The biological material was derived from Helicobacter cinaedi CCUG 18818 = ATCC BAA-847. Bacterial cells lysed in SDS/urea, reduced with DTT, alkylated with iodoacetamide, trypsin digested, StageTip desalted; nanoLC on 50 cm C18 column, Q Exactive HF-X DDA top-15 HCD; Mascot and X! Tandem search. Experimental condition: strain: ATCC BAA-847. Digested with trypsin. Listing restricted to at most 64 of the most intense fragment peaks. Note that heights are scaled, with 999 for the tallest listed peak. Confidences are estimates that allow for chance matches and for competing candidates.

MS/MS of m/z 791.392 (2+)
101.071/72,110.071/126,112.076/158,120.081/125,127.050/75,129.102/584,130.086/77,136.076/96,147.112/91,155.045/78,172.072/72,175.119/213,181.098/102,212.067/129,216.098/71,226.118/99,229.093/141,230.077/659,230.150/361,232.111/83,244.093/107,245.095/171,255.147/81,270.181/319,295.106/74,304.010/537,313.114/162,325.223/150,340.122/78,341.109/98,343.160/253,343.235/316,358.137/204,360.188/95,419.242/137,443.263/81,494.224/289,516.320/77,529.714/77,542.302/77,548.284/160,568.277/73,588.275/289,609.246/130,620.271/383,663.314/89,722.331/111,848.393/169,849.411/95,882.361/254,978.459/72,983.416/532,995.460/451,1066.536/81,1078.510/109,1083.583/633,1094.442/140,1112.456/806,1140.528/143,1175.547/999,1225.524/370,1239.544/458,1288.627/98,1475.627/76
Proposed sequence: TKLPM[+15.9949]FNADEFPR - 99%
Mods: oxidation on M5 | Molecular formula: C71H108N18O21S | Protein match: Beta sliding clamp (dnaN, A0AAI8QI88) | Measured neutral mass: 1580.769 Da | Order taken from the database: T1-K2, P4-M5, N7-A8, F11-P12
Peaks accounted for:
* 1175.547 = y10-64
* 1239.544 = y10
* 995.460 = y8
* 620.271 = y10^2
* 230.150 = b2
* 343.235 = b3
* 588.275 = y10-64^2
* 175.119 = y1
* 848.393 = y7
* 548.284 = y4
* 325.223 = b3-18
* 419.242 = y3
* 120.081 = immonium F
* 1288.627 = y11-64
* 663.314 = y5
* 255.147 = y2-17
Probable second peptide in the scan: NGGEIETC[+57.0215]LDMGMR (2+, m/z 791.84): b2 172.072, b3 229.093, b4 358.137, y4 494.224, y5 609.246, y6 722.331, y7 882.361, y8 983.416, y9 1112.456